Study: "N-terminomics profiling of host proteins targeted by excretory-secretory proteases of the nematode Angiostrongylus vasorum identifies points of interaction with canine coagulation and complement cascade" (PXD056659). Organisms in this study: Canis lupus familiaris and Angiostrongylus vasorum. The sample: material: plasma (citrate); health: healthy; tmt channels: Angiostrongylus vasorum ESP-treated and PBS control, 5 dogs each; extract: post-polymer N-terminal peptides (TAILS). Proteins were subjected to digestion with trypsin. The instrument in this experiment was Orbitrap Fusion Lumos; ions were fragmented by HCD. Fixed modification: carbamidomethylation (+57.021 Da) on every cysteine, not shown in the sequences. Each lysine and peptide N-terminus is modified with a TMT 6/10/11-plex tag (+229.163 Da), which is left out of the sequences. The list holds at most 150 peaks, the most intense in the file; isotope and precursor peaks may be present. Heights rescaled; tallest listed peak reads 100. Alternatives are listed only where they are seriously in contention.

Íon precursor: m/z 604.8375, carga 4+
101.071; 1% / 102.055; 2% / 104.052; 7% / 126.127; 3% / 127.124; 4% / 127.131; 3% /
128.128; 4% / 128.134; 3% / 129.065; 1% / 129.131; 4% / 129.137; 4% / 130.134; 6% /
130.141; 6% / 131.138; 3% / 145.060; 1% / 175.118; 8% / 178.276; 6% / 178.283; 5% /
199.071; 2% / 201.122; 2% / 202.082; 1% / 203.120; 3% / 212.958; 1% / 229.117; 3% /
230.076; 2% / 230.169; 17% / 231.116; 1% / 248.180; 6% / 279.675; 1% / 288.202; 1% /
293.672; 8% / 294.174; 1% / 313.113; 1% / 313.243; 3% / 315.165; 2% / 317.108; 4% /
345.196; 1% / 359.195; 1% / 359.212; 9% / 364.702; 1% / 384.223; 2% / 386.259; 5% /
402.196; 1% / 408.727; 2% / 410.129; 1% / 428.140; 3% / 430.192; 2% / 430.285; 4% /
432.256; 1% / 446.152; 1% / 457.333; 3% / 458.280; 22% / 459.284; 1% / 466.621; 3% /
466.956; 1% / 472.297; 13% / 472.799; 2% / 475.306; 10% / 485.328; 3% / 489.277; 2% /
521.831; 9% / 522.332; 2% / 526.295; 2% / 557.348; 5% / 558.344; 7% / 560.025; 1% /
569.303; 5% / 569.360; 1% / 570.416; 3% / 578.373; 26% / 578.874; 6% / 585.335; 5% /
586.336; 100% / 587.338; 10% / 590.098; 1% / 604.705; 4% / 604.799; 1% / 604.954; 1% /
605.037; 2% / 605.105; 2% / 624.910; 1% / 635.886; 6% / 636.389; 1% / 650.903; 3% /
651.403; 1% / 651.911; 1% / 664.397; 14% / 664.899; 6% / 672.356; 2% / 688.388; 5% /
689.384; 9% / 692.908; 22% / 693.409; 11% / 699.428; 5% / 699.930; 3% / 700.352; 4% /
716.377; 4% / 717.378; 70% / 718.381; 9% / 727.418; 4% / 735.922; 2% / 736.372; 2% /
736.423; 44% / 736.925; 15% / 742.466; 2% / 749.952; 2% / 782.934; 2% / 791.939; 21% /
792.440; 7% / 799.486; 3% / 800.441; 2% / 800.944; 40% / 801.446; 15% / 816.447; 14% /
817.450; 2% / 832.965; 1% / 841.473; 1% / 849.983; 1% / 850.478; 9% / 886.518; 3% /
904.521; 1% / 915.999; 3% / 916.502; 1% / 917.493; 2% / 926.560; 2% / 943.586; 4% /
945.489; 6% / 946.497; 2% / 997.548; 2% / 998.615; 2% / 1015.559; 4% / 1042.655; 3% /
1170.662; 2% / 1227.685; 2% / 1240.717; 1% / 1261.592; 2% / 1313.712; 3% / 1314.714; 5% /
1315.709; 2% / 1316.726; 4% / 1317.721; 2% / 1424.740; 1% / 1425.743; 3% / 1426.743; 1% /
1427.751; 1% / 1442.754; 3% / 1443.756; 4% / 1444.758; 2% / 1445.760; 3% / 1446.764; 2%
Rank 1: EVQMVESGGDLVKPGGSLR
Assignment confidence: high, 99%
Mods: only the fixed ones; Chemical formula: C98[13C]8H180N26[15N]2O33S; Mass error: +0.5 ppm; Matched intensity: 78%
Explained peaks: 175.118: y1+, 288.202: y2+, 432.256: y4+, 489.277: y5+, 293.672: y6++, 943.586: y7+, 472.297: y7++, 1042.655: y8+, 521.831: y8++, 578.373: y9++, 635.886: y10++, 664.397: y11++, 692.908: y12++, 736.423: y13++, 800.944: y14++, 850.478: y15++, 359.212: b1+, 458.280: b2+, 586.336: b3+, 717.378: b4+, 816.447: b5+, 945.489: b6+, 1261.592: b10+, 915.999: b13++, 926.560: y7-NH3+, 727.418: y13-H2O++, 791.939: y14-H2O++, 841.473: y15-H2O++, 700.352: b4-NH3+, 430.285: a2+, 558.344: a3+, 689.384: a4+, 917.493: a6+, 145.060: internal SG, 201.122: internal SL, 202.082: internal SGG, 203.120: internal MV-CO, 229.117: internal VE, 230.076: internal GGD, 231.116: internal MV, 315.165: internal GGSL, 317.108: internal SGGD, 457.333: internal VK, 569.360: internal KPGG, 570.416: internal LVK, 101.071: imm(Q), 102.055: imm(E), 104.052: imm(M), 230.169: cleaved tag, 126.127: reporter, 127.124: reporter, 127.131: reporter, 128.128: reporter, 128.134: reporter, 129.131: reporter, 129.137: reporter, 130.134: reporter, 130.141: reporter, 131.138: reporter, 294.174: y6++ isotope, 459.284: b2+ isotope, 472.799: y7++ isotope, 522.332: y8++ isotope, 578.874: y9++ isotope, 587.338: b3+ isotope, 636.389: y10++ isotope, 664.899: y11++ isotope, 693.409: y12++ isotope, 718.381: b4+ isotope, 736.925: y13++ isotope, 792.440: y14-H2O++ isotope, 801.446: y14++ isotope, 817.450: b5+ isotope, 916.502: b13++ isotope, 946.497: b6+ isotope